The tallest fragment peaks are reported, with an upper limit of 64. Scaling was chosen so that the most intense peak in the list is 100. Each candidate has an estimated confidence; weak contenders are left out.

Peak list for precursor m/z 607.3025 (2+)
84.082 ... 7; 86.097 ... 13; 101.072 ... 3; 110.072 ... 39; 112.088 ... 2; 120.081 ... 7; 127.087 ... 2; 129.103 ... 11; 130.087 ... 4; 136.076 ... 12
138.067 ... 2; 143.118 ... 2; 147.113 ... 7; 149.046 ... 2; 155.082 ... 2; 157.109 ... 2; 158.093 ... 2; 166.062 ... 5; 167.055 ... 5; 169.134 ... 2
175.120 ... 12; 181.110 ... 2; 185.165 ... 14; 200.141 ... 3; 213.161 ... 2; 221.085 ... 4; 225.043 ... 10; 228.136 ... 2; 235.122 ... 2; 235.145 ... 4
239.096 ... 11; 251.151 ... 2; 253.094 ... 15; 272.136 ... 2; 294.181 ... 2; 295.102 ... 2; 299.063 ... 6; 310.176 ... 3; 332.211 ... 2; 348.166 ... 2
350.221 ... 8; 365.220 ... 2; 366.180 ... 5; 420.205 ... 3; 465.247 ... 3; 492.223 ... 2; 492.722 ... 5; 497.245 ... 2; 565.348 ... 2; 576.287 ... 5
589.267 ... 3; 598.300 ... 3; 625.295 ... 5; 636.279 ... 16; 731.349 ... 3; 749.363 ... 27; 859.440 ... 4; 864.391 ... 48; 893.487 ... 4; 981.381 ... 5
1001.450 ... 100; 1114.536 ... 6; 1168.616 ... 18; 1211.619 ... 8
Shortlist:
1) VIHDISEMNR | 0.99
Mods: none
Chemical formula: C50H84N16O17S
Calculated monoisotopic mass: 1212.5921 Da
Precursor mass error: -1.4 ppm
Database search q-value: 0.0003
Precursor neutral mass: 1212.590 Da
Residues whose order the peaks leave open: S6-E7, M8-N9
Fragment ions: 86.097 [Imm-L/I], 110.072 [Imm-H], 112.088 [Imm-R-NH3], 157.109 [y1-H2O], 158.093 [y1-NH3], 175.120 [y1], 185.165 [a2], 213.161 [b2], 251.151 [internal IH], 253.094 [internal HD], 272.136 [y2-NH3], 332.211 [b3-H2O], 350.221 [b3], 366.180 [y6-H2O++], 420.205 [y3], 465.247 [b4], 492.223 [y8-H2O++], 598.300 [parent-H2O++], 636.279 [y5], 731.349 [y6-H2O], 749.363 [y6], 864.391 [y7], 1001.450 [y8], 1114.536 [y9]

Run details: In terms of species, the sample is from Enterobacter cloacae. The sample: strain: ATCC 23355; material: cell lysate; extract: streptavidin enrichment of click-labelled proteins. For digestion, trypsin was used. Instrument | Q Exactive Plus. Where isotope peaks gave a fragment's charge, it was converted to its singly charged m/z.